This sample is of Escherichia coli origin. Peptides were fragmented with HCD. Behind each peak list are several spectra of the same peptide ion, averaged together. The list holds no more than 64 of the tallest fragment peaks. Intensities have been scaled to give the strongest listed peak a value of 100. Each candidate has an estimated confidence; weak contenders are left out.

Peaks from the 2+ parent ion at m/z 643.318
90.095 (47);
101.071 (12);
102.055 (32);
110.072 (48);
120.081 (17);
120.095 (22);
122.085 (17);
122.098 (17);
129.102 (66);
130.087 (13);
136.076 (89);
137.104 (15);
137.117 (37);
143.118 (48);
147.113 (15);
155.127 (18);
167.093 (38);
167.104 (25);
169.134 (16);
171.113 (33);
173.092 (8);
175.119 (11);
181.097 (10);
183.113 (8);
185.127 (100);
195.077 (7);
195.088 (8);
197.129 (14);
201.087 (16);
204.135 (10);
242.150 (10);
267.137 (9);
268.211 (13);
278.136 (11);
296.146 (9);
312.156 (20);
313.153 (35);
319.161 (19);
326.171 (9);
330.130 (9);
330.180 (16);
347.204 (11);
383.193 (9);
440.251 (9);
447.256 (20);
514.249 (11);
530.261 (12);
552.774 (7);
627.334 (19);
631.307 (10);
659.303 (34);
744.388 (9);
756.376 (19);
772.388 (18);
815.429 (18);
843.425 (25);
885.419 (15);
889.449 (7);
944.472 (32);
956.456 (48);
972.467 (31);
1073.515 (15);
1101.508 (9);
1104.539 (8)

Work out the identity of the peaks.
102.06 (immonium E), 136.08 (immonium Y), 185.13 (y1), 313.15 (b2-NH3), 330.13 (internal AEE), 330.18 (b2), 514.25 (y4), 530.26 (b4), 627.33 (y5), 631.31 (a5), 659.30 (b5), 744.39 (a6), 756.38 (y6), 772.39 (b6), 815.43 (a7), 843.43 (b7), 885.42 (y7), 944.47 (a8), 956.46 (y8), 972.47 (b8), 1073.52 (a9), 1101.51 (b9)

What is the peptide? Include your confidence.
YR(+10)AEELAEER(+10)
Reliability: confident, 99%

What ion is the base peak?
The signal at m/z 185.127 corresponds to y1, namely the last residue (R), charge 1+.

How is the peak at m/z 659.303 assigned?
m/z 659.303 represents b5, namely the first 5 residues (YRAEE), charge 1+.

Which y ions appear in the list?
y1, y4, y5, y6, y7 and y8.

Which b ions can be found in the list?
b2, b4, b5, b6, b7, b8 and b9.